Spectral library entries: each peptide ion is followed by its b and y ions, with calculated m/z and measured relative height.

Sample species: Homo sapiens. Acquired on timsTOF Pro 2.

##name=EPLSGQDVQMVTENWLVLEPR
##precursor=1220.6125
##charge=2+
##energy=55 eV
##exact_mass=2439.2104
m/z (Th),intensity,Annotation
272.172,100,y2
484.240,89,b5
514.298,61,y4
613.367,55,y5
826.394,55,b8
1026.573,27,y8
1355.732,42,y11
1414.652,39,b13

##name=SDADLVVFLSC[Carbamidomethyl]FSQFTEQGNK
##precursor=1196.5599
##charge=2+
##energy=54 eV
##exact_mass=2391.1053
m/z (Th),intensity,Annotation
389.130,100,b4
601.283,50,b6
700.351,26,b7
951.453,31,y8
1047.536,31,b10
1432.616,32,y12

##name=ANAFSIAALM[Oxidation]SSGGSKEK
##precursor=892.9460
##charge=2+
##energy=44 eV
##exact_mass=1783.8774
m/z (Th),intensity,Annotation
404.250,26,y3
491.225,38,b5
491.282,45,y4
548.304,38,y5
604.309,41,b6
605.325,100,y6
675.346,28,b7
746.383,70,b8
859.467,45,b9
1180.567,91,b12
1181.583,25,y12

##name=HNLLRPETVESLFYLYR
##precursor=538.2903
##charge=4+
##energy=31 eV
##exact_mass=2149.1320
m/z (Th),intensity,Annotation
451.266,58,y3
481.261,55,y7^2
481.264,100,b8^2
595.320,64,b10^2
614.330,85,y4
638.836,81,b11^2
761.398,32,y5
1189.632,53,b10

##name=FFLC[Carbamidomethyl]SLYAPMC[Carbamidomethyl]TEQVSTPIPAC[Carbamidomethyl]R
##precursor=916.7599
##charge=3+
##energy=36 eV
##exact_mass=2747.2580
m/z (Th),intensity,Annotation
408.228,69,b3
503.239,72,y4
616.324,93,y5
713.376,100,y6
768.375,62,b6
814.424,91,y7
901.456,52,y8
909.421,89,y16^2
931.438,75,b7
990.952,23,y17^2
1002.475,66,b8
1099.528,60,b9
1128.583,66,y10
1230.569,57,b10

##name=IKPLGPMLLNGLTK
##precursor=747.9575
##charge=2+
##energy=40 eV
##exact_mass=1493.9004
m/z (Th),intensity,Annotation
242.186,54,b2
418.266,86,y4
532.309,90,y5
645.393,58,y6
758.477,49,y7
850.522,89,b8
889.518,100,y8
986.570,78,y9
1043.592,49,y10
1156.676,73,y11
1253.729,35,y12

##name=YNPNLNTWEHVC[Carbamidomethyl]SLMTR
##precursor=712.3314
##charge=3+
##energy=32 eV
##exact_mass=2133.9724
m/z (Th),intensity,Annotation
278.114,42,b2
767.350,46,y12^2
767.354,100,y6
823.893,37,y13^2
880.914,67,y14^2
929.440,82,y15^2
930.414,33,b15^2

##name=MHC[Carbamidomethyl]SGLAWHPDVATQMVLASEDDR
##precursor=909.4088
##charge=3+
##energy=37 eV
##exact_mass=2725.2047
m/z (Th),intensity,Annotation
269.107,37,b2
429.137,73,b3
472.199,61,b8^2
540.729,100,b9^2
573.191,19,b5
621.247,49,y5
686.275,66,b6
692.285,63,y6
731.821,87,b13^2
757.312,30,b7
782.345,37,b14^2
805.369,63,y7
823.888,59,y15^2
846.375,52,b15^2
904.437,34,y8
911.895,66,b16^2
943.391,29,b8
961.429,87,b17^2
985.457,59,y17^2
1017.971,88,b18^2
1035.478,35,y9
1053.490,76,b19^2
1080.450,13,b9
1163.536,30,y10
1219.040,53,b22^2
1229.560,60,y22^2
1298.089,44,y23^2
1335.621,38,y12

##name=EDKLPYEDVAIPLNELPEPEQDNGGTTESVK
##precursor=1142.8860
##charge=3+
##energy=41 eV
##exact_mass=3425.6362
m/z (Th),intensity,Annotation
373.172,41,b3
486.256,81,b4
681.313,89,y13^2
778.394,32,y8
794.360,100,y15^2
850.902,65,y16^2
875.415,42,b7
892.437,47,y9
915.424,40,y17^2
920.472,61,b16^2
968.999,60,b17^2
1028.987,71,y19^2
1077.513,83,y20^2
1089.510,41,b9
1134.056,53,y21^2
1135.523,61,y11
1160.547,44,b10
1264.565,63,y12
1273.631,56,b11
1276.622,10,y24^2
1361.618,36,y13
1587.713,42,y15

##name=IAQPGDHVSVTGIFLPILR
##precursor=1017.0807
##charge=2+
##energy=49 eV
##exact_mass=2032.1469
m/z (Th),intensity,Annotation
313.187,56,b3
498.340,53,y4
582.288,62,b6
611.424,47,y5
719.347,94,b7
758.492,61,y6
818.416,53,b8
871.576,13,y7
905.448,17,b9
928.598,51,y8
1004.516,32,b10
1029.646,46,y9
1105.564,37,b11
1128.714,48,y10
1162.585,41,b12
1215.746,100,y11
1275.669,30,b13
1314.814,27,y12
1422.738,9,b14
1451.873,34,y13
1535.822,42,b15
1623.922,28,y15

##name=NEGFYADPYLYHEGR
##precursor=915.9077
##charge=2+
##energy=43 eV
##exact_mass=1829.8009
m/z (Th),intensity,Annotation
611.246,29,b5
661.305,41,y5
682.283,23,b6
774.389,28,y6
797.310,40,b7
1034.505,100,y8
1149.532,55,y9
1170.510,22,b10
1220.569,25,y10
1333.573,12,b11

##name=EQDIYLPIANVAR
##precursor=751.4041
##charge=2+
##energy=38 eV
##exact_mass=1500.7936
m/z (Th),intensity,Annotation
373.135,42,b3
486.219,94,b4
530.305,48,y5
649.283,47,b5
740.441,100,y7
853.525,36,y8
859.420,37,b7
1016.589,78,y9
1129.673,48,y10
1244.700,34,y11

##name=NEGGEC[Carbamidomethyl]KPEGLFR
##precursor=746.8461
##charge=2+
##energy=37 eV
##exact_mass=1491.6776
m/z (Th),intensity,Annotation
492.293,33,y4
718.388,100,y6
775.304,39,b7
846.483,14,y7
1006.514,43,y8

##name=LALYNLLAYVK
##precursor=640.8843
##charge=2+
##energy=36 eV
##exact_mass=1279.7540
m/z (Th),intensity,Annotation
461.276,67,b4
480.282,92,y4
575.319,69,b5
593.366,98,y5
706.450,56,y6
820.493,100,y7
983.556,47,y8
1096.640,41,y9
1167.677,55,y10